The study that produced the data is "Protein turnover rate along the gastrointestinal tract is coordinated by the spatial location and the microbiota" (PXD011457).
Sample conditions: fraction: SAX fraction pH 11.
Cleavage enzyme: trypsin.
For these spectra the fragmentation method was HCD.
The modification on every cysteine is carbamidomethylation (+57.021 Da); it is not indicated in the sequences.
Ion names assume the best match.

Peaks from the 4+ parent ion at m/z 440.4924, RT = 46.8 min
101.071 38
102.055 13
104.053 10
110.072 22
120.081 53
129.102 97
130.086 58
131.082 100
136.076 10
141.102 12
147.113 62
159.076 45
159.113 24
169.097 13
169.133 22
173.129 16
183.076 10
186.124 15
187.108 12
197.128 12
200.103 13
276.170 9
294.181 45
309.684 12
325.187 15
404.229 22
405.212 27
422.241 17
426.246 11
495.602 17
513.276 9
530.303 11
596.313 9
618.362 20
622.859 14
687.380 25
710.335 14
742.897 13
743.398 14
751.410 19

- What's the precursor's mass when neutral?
  The expression (m/z − 1.00728) × 4 evaluates to 1757.940 Da.

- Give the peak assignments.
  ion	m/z
y1	147.113
y2	294.181
y3	422.241
y5	618.362
y5++	309.684
y10++	622.859
y11++	687.380
y12++	751.410
b2	187.108
y1-H2O	129.102
y1-NH3	130.086
y2-H2O	276.170
y3-H2O	404.229
y3-NH3	405.212
y12-NH3++	742.897
b2-H2O	169.097
a2	159.113
SA-CO internal	131.082
SA internal	159.076
PV-CO internal	169.133
PV internal	197.128
AQ internal	200.103
PVQ internal	325.187
QEVR internal	513.276
imm. Q	101.071
imm. E	102.055
imm. F	120.081
y12-NH3++ isotope	743.398

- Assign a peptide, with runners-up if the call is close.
  VSAQEVRKENPVQFK
Confidence in the match: 99%
Competing matches: nothing close

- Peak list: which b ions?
  b2.